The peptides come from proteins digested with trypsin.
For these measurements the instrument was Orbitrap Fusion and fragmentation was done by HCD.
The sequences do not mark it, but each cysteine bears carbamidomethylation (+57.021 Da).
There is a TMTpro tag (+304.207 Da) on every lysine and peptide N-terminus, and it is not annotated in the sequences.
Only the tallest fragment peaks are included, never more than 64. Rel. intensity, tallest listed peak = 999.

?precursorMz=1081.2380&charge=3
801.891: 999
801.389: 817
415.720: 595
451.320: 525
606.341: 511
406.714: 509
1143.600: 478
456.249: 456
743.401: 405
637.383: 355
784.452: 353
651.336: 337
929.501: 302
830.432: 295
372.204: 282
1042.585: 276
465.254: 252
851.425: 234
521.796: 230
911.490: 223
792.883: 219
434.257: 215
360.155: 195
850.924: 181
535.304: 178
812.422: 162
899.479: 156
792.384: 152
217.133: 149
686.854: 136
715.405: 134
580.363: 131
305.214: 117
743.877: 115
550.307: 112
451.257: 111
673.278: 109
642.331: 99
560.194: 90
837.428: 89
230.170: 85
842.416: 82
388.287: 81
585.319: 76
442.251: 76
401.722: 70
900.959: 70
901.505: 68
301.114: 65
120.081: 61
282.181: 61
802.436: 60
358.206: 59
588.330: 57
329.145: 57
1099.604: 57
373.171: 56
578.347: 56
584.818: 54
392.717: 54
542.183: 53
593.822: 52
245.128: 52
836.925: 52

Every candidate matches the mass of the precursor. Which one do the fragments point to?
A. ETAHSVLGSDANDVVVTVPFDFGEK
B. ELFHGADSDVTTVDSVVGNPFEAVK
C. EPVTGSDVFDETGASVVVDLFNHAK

A - ETAHSVLGSDANDVVVTVPFDFGEK.

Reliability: very high
Ions assigned:
y1: 451.320
y2: 580.363
y3: 637.383
y4: 784.452
y5: 899.479
y7: 1143.600
b1: 434.257
b2: 535.304
b3: 606.341
b4: 743.401
b4++: 372.204
b5: 830.432
b5++: 415.720
b6: 929.501
b6++: 465.254
b7: 1042.585
b7++: 521.796
b8: 1099.604
b8++: 550.307
b9++: 593.822
b10++: 651.336
b11++: 686.854
b12++: 743.877
b13++: 801.389
b14++: 850.924
b3-H2O: 588.330
b5-H2O: 812.422
b5-H2O++: 406.714
b6-H2O: 911.490
b6-H2O++: 456.249
b9-H2O++: 584.818
b10-H2O++: 642.331
b13-H2O++: 792.384
b13-NH3++: 792.883
b14-NH3++: 842.416
a3: 578.347
a4: 715.405
a5: 802.436
a6: 901.505
int. PF-CO: 217.133
int. PF: 245.128
int. DAN: 301.114
int. NDV: 329.145
int. PFD: 360.155
int. LGSD: 373.171
immonium F: 120.081
tag ion: 305.214
b9-H2O++ 13C: 585.319
b13++ 13C: 801.891
b14++ 13C: 851.425